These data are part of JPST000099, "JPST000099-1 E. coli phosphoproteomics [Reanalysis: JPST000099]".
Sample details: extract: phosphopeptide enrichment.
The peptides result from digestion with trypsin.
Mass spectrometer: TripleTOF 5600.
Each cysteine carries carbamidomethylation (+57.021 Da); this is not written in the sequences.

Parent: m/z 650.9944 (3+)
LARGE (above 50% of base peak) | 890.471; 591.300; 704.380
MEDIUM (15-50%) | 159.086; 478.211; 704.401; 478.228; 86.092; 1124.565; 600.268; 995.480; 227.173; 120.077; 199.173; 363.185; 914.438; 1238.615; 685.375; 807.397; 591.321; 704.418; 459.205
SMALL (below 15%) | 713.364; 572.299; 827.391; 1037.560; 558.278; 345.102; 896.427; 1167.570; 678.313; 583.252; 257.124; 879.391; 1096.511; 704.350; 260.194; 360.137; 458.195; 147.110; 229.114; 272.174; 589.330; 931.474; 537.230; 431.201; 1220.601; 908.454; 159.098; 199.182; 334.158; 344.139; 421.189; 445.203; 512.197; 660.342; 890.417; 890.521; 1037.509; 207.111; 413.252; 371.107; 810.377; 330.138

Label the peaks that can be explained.
147.110 y1 +K | 363.185 y3 +SE | 478.211 y4 +D | 591.300 y5 +L | 704.380 y6 +L | 890.471 y7 +W | 1124.565 y9 +SF | 1238.615 y10 +N | 257.124 b3 +AAN | 600.268 b6 +DDL | 827.391 b8 +LN | 914.438 b9 +S | 1220.601 y10-H2O | 810.377 b8-NH3 | 896.427 b9-H2O | 334.158 int FW | 345.102 int NDD | 421.189 int SFW

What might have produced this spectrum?
AANDDLLNSFWLLDSEK, probability 0.99

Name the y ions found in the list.
y1, y3, y4, y5, y6, y7, y9 and y10.

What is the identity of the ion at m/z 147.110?
Peak m/z 147.110 -> y1: the last residue (K), charge 1+.

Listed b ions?
b3, b6, b8 and b9.